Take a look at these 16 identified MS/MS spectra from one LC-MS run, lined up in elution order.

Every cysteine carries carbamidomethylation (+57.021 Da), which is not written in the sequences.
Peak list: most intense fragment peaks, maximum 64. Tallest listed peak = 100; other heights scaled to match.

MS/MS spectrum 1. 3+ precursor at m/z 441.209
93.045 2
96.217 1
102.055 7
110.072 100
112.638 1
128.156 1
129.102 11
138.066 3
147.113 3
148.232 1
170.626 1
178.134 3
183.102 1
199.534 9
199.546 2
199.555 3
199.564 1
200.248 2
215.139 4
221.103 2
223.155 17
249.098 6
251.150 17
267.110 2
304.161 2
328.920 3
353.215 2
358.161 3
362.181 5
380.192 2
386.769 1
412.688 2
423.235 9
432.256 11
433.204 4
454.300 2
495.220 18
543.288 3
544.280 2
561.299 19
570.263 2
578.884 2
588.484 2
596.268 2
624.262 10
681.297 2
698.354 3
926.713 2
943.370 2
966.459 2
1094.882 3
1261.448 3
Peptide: HLEDEHEREK
ID confidence: 99%
Bonds covered: 7 of 9
Species: Schistosoma mansoni
Precursor neutral mass: 1320.605 Da
What each peak is: 110.072 immonium H, 561.299 y4, 495.220 b4, 251.150 b2, 223.155 a2, 129.102 y1-18, 432.256 y3, 624.262 b5, 102.055 immonium E, 249.098 int(EH-18), 362.181 b3-18, 698.354 y5, 543.288 y4-18, 147.113 y1, 358.161 int(LED), 267.110 int(EH), 596.268 a5, 380.192 b3

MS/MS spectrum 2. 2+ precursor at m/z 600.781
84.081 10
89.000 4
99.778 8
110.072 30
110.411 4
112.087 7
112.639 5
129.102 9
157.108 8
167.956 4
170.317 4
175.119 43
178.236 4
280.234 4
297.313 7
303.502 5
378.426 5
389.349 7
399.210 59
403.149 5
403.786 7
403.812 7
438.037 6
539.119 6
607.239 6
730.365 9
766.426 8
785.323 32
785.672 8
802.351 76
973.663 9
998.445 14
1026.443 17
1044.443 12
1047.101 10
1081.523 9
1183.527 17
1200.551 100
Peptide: RQCLEDSHR
ID confidence: 90%
Bonds covered: 3 of 8
Species: Schistosoma mansoni
Precursor neutral mass: 1199.547 Da
What each peak is: 1200.551 precursor, 802.351 b6, 399.210 y3, 175.119 y1, 785.323 b6-17, 110.072 immonium H, 1026.443 b8, 998.445 a8, 1044.443 y8, 157.108 y1-18, 112.087 immonium R-17

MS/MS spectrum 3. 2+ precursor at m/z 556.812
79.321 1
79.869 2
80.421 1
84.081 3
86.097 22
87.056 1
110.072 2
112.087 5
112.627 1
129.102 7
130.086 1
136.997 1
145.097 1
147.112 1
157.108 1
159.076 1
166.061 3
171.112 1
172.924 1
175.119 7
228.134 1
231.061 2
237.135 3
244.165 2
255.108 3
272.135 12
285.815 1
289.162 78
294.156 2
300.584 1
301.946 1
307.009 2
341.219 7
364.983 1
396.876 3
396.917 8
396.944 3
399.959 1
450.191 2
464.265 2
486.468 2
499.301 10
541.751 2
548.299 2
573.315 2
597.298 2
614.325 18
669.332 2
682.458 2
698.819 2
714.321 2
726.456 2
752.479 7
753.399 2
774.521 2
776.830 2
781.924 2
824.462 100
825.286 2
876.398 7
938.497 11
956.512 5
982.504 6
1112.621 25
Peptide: LGTARPIDNR
ID confidence: 90%
Bonds covered: 4 of 9
Species: Schistosoma mansoni
Precursor neutral mass: 1111.609 Da
What each peak is: 824.462 b8, 289.162 y2, 1112.621 precursor, 86.097 immonium L/I, 614.325 y5, 272.135 y2-17, 938.497 b9, 499.301 b5, 175.119 y1, 982.504 y9-17, 112.087 immonium R-17, 753.399 y6-17, 597.298 y5-17, 244.165 a3, 548.299 precursor-17(2+), 157.108 y1-18, 171.112 b2, 87.056 immonium N, 159.076 int(GT)

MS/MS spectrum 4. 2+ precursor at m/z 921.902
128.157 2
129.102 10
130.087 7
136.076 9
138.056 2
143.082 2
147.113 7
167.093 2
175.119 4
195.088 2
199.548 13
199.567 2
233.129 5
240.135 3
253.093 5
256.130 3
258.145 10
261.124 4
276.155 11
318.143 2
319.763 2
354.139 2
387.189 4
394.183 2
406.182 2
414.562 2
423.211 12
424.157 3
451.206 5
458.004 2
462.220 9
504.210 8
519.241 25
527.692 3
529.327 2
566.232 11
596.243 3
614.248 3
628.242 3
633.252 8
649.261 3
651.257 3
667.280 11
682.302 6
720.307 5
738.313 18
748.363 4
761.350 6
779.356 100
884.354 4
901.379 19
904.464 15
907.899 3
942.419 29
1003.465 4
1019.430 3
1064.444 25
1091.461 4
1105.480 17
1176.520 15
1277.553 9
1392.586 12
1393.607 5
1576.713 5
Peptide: AANGHDTAYYPYGGEEK
ID confidence: 99%
Bonds covered: 12 of 16
Precursor neutral mass: 1841.789 Da
What each peak is: 779.356 y7, 942.419 y8, 519.241 y5, 1064.444 b10, 901.379 b9, 738.313 b8, 1105.480 y9, 1176.520 y10, 1392.586 y12, 423.211 a5, 667.280 b7, 276.155 y2, 566.232 b6, 129.102 y1-18, 258.145 y2-18, 136.076 immonium Y, 462.220 y4, 504.210 int(PYGGE), 633.252 int(PYGGEE), 130.087 y1-17, 147.113 y1, 682.302 y6, 761.350 y7-18, 253.093 int(HD), 720.307 b8-18, 451.206 b5, 233.129 int(YP-28), 387.189 y3-18, 261.124 int(YP), 884.354 b9-17, 424.157 int(NGHD), 167.093 int(GH-28), 143.082 b2, 318.143 int(PYG), 195.088 int(GH), 354.139 int(HDT)

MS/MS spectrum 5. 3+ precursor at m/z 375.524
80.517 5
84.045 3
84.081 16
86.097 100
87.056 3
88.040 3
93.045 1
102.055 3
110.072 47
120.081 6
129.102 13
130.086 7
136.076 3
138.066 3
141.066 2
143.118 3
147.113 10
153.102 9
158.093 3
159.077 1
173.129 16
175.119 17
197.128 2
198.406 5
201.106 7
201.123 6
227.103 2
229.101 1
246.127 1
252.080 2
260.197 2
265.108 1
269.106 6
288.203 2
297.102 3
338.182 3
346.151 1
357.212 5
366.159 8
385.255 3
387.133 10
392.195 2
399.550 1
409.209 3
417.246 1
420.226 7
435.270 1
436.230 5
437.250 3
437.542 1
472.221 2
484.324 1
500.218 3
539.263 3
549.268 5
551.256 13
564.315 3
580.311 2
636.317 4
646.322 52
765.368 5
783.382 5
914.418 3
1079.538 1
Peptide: IPMHPECLK
ID confidence: 99%
Bonds covered: 7 of 8
Species: Schistosoma mansoni
Precursor neutral mass: 1123.550 Da
What each peak is: 86.097 immonium L/I, 646.322 y5, 110.072 immonium H, 84.081 immonium K-17, 129.102 y1-18, 387.133 int(PEC), 147.113 y1, 366.159 int(PMH), 420.226 y3, 130.086 y1-17, 201.106 int(PM-28), 269.106 int(MH), 549.268 y4, 783.382 y6, 765.368 y6-18, 84.045 immonium E-18, 500.218 int(PECL), 914.418 y7, 102.055 immonium E, 392.195 y6(2+), 260.197 y2, 227.103 int(PE), 229.101 int(PM)

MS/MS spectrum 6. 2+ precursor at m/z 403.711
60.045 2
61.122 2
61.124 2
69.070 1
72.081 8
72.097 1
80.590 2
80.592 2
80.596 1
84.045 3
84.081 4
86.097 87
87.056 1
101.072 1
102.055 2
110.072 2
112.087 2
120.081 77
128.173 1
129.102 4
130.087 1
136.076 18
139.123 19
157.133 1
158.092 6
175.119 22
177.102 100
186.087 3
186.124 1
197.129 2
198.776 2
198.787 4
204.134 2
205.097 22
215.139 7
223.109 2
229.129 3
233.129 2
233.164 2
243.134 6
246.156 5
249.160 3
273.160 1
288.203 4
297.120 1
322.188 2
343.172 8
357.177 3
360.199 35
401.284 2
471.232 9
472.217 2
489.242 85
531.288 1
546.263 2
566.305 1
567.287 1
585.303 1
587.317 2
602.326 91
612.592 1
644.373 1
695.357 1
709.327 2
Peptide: GFLENAR
ID confidence: 99%
Bonds covered: 5 of 6
Precursor neutral mass: 805.407 Da
What each peak is: 177.102 a2, 602.326 y5, 86.097 immonium L/I, 489.242 y4, 120.081 immonium F, 360.199 y3, 175.119 y1, 205.097 b2, 471.232 y4-18, 343.172 y3-17, 215.139 int(LE-28), 158.092 y1-17, 243.134 int(LE), 246.156 y2, 357.177 int(LEN), 84.045 immonium E-18, 186.087 int(NA), 229.129 y2-17, 112.087 immonium R-17, 102.055 immonium E, 472.217 y4-17, 585.303 y5-17, 87.056 immonium N

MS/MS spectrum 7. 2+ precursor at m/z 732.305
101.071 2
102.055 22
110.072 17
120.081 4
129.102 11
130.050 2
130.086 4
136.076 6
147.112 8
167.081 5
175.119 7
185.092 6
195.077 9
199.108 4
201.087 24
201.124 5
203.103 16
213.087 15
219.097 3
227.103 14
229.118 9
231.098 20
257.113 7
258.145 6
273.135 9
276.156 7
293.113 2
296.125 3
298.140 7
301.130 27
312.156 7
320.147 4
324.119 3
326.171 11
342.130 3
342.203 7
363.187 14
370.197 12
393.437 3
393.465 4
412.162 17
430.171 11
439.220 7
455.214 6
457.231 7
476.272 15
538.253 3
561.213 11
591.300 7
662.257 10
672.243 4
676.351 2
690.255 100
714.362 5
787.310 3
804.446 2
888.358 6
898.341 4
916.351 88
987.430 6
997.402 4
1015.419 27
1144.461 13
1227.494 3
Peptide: HYEMEPEVETEA
ID confidence: 99%
Bonds covered: 9 of 11
Precursor neutral mass: 1462.595 Da
What each peak is: 690.255 b5, 916.351 b7, 1015.419 b8, 301.130 b2, 201.087 y2-18, 102.055 immonium E, 231.098 int(ET), 412.162 b3-18, 110.072 immonium H, 203.103 int(ET-28), 213.087 int(ET-18), 227.103 int(EP), 1144.461 b9, 561.213 b4, 430.171 b3, 326.171 int(PEV), 662.257 a5, 273.135 a2, 229.118 int(EV), 455.214 int(EPEV), 888.358 a7, 136.076 immonium Y, 987.430 a8, 201.124 int(EV-28), 199.108 int(EP-28), 672.243 b5-18, 320.147 y3, 997.402 b8-18, 898.341 b7-18, 787.310 b6, 1227.494 b10-18, 219.097 y2, 293.113 int(YE)

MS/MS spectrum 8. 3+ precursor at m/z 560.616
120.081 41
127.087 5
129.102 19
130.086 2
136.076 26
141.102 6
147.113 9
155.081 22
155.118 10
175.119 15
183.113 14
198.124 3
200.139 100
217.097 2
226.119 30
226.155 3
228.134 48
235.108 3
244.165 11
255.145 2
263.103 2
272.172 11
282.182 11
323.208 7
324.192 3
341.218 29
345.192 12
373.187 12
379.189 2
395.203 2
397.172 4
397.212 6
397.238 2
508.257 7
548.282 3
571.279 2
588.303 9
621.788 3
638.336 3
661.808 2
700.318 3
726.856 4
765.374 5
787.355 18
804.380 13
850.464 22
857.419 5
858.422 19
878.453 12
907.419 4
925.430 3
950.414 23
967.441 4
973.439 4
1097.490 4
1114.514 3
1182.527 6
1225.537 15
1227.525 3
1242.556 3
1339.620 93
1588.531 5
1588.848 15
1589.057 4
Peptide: NLIPGAFYSECRPR
ID confidence: 99%
Bonds covered: 9 of 13
Precursor neutral mass: 1678.826 Da
What each peak is: 200.139 a2, 1339.620 y11, 228.134 b2, 120.081 immonium F, 226.119 int(PGA), 341.218 b3, 136.076 immonium Y, 950.414 y7-17, 155.081 int(PG), 787.355 y6-17, 175.119 y1, 1225.537 y10-17, 804.380 y6, 373.187 int(PGAF), 272.172 y2, 588.303 y4, 323.208 b3-18, 127.087 int(PG-28), 967.441 y7, 1097.490 y8-17, 726.856 y12(2+), 1114.514 y8, 324.192 b3-17, 700.318 y5-17, 621.788 y10(2+), 255.145 y2-17, 571.279 y4-17

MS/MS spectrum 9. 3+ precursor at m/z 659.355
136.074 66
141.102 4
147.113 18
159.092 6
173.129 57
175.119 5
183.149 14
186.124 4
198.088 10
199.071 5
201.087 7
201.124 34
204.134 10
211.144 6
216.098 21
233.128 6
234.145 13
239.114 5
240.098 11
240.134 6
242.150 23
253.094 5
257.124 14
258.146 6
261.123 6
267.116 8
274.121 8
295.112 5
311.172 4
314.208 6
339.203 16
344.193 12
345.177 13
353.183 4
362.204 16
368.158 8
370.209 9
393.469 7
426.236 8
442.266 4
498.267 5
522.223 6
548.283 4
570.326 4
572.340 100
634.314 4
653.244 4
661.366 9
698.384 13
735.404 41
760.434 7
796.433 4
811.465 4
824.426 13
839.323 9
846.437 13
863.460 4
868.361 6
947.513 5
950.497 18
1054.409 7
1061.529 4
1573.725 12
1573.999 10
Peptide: SILQQQLSQSQYPIQSK
ID confidence: 99%
Bonds covered: 13 of 16
Precursor neutral mass: 1975.043 Da
What each peak is: 572.340 y5, 136.074 immonium Y, 173.129 a2, 735.404 y6, 201.124 b2, 242.150 int(LQ), 216.098 int(SQ), 950.497 y8, 147.113 y1, 362.204 y3, 339.203 int(PIQ), 183.149 int(PI-28), 257.124 int(QQ), 698.384 b6, 846.437 y7-17, 345.177 y3-17, 234.145 y2, 344.193 y3-18, 198.088 int(SQ-18), 370.209 int(LQQ), 426.236 int(PIQS), 211.144 int(PI), 314.208 b3, 233.128 int(YP-28), 261.123 int(YP), 498.267 int(LQQQ), 1061.529 y9-17, 570.326 b5, 811.465 b7, 863.460 y7, 442.266 b4

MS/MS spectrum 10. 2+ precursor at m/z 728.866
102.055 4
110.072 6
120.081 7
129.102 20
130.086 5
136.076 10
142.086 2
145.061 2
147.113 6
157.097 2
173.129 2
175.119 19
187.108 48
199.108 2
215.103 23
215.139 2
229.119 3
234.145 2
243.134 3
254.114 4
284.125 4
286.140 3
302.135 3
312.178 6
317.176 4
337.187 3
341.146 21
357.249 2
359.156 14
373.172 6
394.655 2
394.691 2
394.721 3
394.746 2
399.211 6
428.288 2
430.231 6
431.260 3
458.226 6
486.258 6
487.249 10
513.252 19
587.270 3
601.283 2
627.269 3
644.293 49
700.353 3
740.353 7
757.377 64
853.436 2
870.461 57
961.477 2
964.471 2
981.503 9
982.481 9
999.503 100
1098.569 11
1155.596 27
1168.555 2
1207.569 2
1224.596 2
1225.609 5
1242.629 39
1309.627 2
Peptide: DVSGVELLMNSHR
ID confidence: 99%
Bonds covered: 11 of 12
Species: Schistosoma mansoni
Precursor neutral mass: 1455.717 Da
What each peak is: 999.503 y8, 757.377 y6, 870.461 y7, 644.293 y5, 187.108 a2, 1242.629 y11, 1155.596 y10, 215.103 b2, 341.146 b4-18, 129.102 int(GV-28), 175.119 y1, 513.252 y4, 359.156 b4, 1098.569 y9, 982.481 y8-17, 740.353 y6-17, 430.231 a5, 399.211 y3, 373.172 int(SGVE), 312.178 y2, 458.226 b5, 110.072 immonium H, 1225.609 y11-17, 284.125 b3-18, 102.055 immonium E, 243.134 int(EL), 700.353 b7, 286.140 int(GVE), 627.269 y5-17, 302.135 b3, 229.119 int(VE), 587.270 b6, 215.139 int(EL-28), 157.097 int(GV), 853.436 y7-17, 145.061 int(SG)

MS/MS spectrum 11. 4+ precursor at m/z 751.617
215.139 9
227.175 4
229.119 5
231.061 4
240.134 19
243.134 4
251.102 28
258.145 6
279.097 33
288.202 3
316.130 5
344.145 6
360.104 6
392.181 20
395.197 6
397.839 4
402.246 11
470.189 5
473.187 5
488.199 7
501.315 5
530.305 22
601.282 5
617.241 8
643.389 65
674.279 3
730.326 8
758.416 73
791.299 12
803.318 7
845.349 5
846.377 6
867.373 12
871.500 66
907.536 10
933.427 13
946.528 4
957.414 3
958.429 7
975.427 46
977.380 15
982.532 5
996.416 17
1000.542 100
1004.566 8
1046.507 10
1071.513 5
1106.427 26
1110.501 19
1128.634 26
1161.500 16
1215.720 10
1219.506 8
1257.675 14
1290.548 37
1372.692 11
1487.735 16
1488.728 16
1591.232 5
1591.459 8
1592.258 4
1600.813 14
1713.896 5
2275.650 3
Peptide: AISSEKDDEWEIIDDEKEIDLQNIR
ID confidence: 99%
Bonds covered: 15 of 24
Species: Schistosoma mansoni
Precursor neutral mass: 3002.439 Da
What each peak is: 1000.542 y8, 758.416 y6, 871.500 y7, 643.389 y5, 975.427 b9, 1290.548 b11, 1128.634 y9, 530.305 y4, 240.134 int(EK-18), 1161.500 b10, 1488.728 y12 13C, 1487.735 y12, 1257.675 y10, 1600.813 y13, 402.246 y3, 215.139 int(EI-28), 488.199 int(EKDD), 344.145 int(IDD), 846.377 b8, 360.104 int(DDE), 258.145 int(EK), 473.187 int(IDDE), 982.532 y8-18, 316.130 int(EW), 1713.896 y14, 229.119 int(ID), 243.134 int(EI), 227.175 int(II), 231.061 int(DD), 957.414 b9-18, 288.202 y2
Probable co-eluting peptide: DYLLEDIDETM[Oxidation]K/2 at m/z 750.84, with 279.097 b2, 392.181 b3, 395.197 y3, 867.373 y7, 996.416 y8

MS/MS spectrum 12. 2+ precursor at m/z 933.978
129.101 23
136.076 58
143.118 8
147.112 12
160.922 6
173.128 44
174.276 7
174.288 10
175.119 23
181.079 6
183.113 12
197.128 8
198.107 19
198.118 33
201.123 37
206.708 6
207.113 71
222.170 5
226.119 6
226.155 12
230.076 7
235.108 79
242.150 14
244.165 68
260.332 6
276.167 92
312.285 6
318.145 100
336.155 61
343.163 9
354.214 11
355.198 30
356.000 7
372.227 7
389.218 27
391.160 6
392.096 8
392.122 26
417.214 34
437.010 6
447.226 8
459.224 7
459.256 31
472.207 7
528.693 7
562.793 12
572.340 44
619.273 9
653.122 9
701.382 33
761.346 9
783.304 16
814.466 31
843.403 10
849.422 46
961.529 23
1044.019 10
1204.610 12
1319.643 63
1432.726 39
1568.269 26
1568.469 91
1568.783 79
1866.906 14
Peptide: AYTVLDNEFLELSQPK
ID confidence: 99%
Bonds covered: 13 of 15
Species: Schistosoma mansoni
Precursor neutral mass: 1865.941 Da
What each peak is: 318.145 b3-18, 235.108 b2, 207.113 a2, 244.165 y2, 1319.643 y11, 336.155 b3, 136.076 immonium Y, 173.128 int(TV-28), 572.340 y5, 1432.726 y12, 201.123 int(TV), 417.214 b4-18, 701.382 y6, 459.256 y4, 814.466 y7, 355.198 y3-17, 961.529 y8, 129.101 y1-18, 226.155 y2-18, 147.112 y1, 1204.610 y10, 183.113 int(TV-18), 354.214 y3-18, 343.163 int(LDN), 472.207 int(LDNE), 372.227 y3, 230.076 int(DN), 391.160 int(NEF), 226.119 int(QP)

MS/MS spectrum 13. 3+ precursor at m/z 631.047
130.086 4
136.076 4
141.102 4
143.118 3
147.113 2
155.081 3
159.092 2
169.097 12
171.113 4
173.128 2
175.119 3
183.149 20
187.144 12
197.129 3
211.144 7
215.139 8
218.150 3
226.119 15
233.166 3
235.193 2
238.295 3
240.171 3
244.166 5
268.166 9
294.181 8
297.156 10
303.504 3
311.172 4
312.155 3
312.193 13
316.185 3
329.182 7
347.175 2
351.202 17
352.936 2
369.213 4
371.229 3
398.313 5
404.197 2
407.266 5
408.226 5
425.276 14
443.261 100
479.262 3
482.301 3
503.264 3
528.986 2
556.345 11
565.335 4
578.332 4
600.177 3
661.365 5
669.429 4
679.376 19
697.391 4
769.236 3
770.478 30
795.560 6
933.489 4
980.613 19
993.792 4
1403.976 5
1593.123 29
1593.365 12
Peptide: QSLPAVTITPITLIPQAK
ID confidence: 99%
Bonds covered: 9 of 17
Species: Schistosoma mansoni
Precursor neutral mass: 1890.119 Da
What each peak is: 443.261 y4, 770.478 y7, 183.149 int(LP-28), 679.376 b7-18, 980.613 y9, 226.119 int(PQ), 425.276 int(ITPI), 312.193 int(ITP), 187.144 int(TI-28), 169.097 int(PA), 556.345 y5, 297.156 int(PQA), 268.166 int(PAV), 215.139 int(TI), 294.181 int(ITP-18), 329.182 b3, 211.144 int(LP), 408.226 b4-18, 141.102 int(PA-28), 669.429 y6, 578.332 b6-18, 369.213 int(SLPA), 311.172 b3-18, 171.113 int(AV), 697.391 b7, 130.086 y1-17, 482.301 y9-17(2+), 197.129 int(TI-18), 316.185 int(TIT), 143.118 int(AV-28), 479.262 b5-18, 312.155 b3-17, 218.150 y2, 147.113 y1

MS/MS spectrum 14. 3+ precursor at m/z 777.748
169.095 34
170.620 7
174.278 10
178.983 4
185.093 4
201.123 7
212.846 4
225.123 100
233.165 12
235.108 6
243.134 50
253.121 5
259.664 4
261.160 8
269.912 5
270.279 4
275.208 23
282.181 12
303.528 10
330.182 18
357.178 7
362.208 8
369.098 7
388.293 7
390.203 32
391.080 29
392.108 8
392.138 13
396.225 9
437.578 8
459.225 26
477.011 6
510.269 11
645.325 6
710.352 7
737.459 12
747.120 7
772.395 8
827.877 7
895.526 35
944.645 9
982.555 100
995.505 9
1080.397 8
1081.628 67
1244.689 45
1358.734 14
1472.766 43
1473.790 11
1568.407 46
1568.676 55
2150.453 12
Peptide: [Acetyl]-SLFSTPALNNYVSSATTFIKK
ID confidence: 99%
Bonds covered: 11 of 20
Precursor neutral mass: 2330.222 Da
What each peak is: 225.123 b2-18, 982.555 y9, 1081.628 y10, 243.134 b2, 1244.689 y11, 1472.766 y13, 895.526 y8, 390.203 b3, 459.225 b4-18, 275.208 y2, 1358.734 y12, 233.165 int(LF-28), 282.181 int(PAL), 737.459 y6, 510.269 int(PALNN), 396.225 int(PALN), 261.160 int(LF), 362.208 a3, 388.293 y3, 357.178 int(STPA), 235.108 int(FS)

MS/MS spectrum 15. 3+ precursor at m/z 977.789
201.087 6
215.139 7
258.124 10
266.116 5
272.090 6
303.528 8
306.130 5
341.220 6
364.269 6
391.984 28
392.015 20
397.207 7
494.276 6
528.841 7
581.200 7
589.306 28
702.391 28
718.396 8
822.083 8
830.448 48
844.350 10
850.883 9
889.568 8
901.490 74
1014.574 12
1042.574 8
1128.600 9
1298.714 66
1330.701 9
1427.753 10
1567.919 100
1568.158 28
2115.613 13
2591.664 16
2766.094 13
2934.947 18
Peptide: AWEDDNICFISSYAMNLAQINNSVR
ID confidence: 90%
Bonds covered: 9 of 24
Species: Schistosoma mansoni
Precursor neutral mass: 2930.345 Da
What each peak is: 901.490 y8, 830.448 y7, 589.306 y5, 702.391 y6, 1014.574 y9, 844.350 b7, 258.124 b2, 1330.701 y12, 1128.600 y10

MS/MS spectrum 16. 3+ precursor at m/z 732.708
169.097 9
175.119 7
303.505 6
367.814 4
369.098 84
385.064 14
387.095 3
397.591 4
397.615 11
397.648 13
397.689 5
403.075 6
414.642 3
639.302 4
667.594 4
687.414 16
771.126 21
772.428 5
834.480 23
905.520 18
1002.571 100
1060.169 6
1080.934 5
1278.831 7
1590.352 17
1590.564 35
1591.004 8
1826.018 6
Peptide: GSSTGNWDYLLPAFTNLIAR
ID confidence: 90%
Bonds covered: 5 of 19
Species: Schistosoma mansoni
Precursor neutral mass: 2195.102 Da
What each peak is: 1002.571 y9, 834.480 y7, 905.520 y8, 687.414 y6, 175.119 y1

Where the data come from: The sample was obtained from Schistosoma mansoni. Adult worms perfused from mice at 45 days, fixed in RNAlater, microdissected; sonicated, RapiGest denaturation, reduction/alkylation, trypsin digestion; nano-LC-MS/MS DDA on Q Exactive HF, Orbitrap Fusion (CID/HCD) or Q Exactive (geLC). Experimental condition: material: esophageal fragment; time: adult, 45 days after mouse infection. Digestion protease: trypsin.